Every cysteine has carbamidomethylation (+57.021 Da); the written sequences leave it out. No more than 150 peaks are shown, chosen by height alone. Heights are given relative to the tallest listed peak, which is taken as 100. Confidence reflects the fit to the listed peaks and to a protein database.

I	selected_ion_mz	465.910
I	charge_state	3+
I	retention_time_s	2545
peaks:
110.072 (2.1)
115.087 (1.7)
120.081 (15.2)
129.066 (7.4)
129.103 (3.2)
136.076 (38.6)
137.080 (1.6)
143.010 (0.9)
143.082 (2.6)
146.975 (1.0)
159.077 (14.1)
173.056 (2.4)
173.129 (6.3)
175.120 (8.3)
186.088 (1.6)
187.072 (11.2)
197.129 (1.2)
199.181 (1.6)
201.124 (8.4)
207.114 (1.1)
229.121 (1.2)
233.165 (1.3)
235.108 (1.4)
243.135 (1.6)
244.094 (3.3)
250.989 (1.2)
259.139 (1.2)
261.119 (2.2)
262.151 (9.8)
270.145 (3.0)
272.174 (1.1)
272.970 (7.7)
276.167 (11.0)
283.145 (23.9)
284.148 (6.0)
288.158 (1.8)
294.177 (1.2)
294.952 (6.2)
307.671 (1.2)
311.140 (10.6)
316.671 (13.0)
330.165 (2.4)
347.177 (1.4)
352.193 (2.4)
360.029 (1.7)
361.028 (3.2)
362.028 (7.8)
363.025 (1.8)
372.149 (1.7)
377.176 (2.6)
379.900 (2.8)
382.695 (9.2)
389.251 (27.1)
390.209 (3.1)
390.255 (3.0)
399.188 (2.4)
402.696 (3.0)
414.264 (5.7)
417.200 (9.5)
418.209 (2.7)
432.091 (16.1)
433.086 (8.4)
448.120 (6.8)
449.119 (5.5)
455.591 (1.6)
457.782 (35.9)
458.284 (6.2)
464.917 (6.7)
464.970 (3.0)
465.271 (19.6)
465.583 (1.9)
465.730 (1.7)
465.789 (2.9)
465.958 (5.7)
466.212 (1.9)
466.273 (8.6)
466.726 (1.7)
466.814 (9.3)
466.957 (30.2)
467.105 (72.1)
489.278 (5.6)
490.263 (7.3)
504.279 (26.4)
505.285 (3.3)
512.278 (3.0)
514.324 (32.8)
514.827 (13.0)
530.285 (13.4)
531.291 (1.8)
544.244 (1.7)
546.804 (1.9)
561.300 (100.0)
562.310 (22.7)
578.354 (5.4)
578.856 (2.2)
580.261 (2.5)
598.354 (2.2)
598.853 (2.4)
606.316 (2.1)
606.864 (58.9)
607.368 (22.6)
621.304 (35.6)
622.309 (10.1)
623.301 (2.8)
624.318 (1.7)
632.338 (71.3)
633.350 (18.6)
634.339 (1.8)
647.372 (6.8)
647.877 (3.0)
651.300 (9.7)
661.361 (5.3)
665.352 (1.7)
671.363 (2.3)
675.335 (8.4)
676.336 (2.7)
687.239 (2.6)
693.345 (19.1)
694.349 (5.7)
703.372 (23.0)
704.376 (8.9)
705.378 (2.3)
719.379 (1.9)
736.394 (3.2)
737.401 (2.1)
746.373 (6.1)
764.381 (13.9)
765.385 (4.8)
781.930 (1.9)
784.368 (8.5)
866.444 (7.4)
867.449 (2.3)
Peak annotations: 175.12: y1 +R; 276.17: y2 +T; 389.25: y3 +I; 504.28: y4 +D; 561.30: y5 +G; 632.34: y6 +A; 316.67: y6++; 703.37: y7 +A; 352.19: y7++; 866.44: y8 +Y; 201.12: b2 +IS; 288.16: b3 +S; 530.29: b5 +LE; 693.35: b6 +Y; 764.38: b7 +A; 259.14: y2-NH3; 307.67: y6-H2O++; 270.15: b3-H2O; 512.28: b5-H2O; 675.34: b6-H2O; 746.37: b7-H2O; 173.13: a2; 665.35: a6; 736.39: a7; 115.09: internal AA-CO; 129.07: internal AG; 143.08: internal AA; 173.06: internal GD; 207.11: internal YA-CO; 229.12: internal DI; 235.11: internal YA; 243.14: internal LE; 244.09: internal AGD; 330.17: internal SLE; 417.20: internal SSLE; 136.08: immonium Y; 137.08: immonium Y isotope; 390.26: y3 isotope; 505.29: y4 isotope; 531.29: b5 isotope; 676.34: b6-H2O isotope; 694.35: b6 isotope; 704.38: y7 isotope; 705.38: y7 2nd isotope; 737.40: a7 isotope; 765.39: b7 isotope; 867.45: y8 isotope
Sequence: ISSLEYAAGDITR
Match probability: 90%
Also possible: ISSELYAAGDITR (prob. 10%)
Two adjacent residues could be the other way round.
PTMs: none
Chemical formula: C60H98N16O22
Explained intensity: 41%
Backbone bonds with an ion: 10 of 12
Observed mass: 1394.708 Da

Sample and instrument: Taxonomy: Homo sapiens. Peptide fragmentation: HCD.